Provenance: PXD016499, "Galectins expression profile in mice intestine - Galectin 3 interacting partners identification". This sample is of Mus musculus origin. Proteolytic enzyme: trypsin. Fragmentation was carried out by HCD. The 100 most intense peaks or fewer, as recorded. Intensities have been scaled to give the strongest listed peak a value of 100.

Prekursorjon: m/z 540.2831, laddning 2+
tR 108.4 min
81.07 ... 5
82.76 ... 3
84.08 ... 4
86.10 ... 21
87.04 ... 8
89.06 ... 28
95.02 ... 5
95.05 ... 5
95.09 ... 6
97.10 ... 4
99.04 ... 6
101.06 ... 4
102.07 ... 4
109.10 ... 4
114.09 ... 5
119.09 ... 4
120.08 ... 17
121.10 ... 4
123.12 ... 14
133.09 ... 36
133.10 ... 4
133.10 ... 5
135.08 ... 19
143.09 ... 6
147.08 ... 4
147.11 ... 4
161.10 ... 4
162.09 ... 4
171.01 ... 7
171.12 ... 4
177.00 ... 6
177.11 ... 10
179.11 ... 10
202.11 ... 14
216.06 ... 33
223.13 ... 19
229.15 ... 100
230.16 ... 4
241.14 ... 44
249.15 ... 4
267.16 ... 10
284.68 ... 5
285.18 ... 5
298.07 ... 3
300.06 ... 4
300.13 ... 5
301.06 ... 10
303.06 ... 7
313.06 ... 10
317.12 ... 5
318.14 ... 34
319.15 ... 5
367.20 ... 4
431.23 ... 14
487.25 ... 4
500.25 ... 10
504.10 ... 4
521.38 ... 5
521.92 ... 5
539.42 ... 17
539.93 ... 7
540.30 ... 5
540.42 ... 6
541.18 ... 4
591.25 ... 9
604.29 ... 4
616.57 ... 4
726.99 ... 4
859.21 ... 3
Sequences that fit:
1. [Acetyl]-FQIC[Carbamidomethyl]FIPI | very likely, 85%
2. anything else | long shot, 15%
Molecular formula: C53H78N10O12S
Explained intensity: 31%
Protein match: unspecific monooxygenase (Cyp2c65, Q148B1)
Position in protein: 483-490
Order taken from the database: F1-Q2, F5-I6, P7-I8
Fragment ions: 229.15 = y2, 318.14 = b2, 431.23 = b3, 591.25 = b4, 114.09 = y1-18, 300.13 = b2-18, 162.09 = a1, 86.10 = immonium L/I, 120.08 = immonium F, 230.16 = y2 13C, 319.15 = b2 13C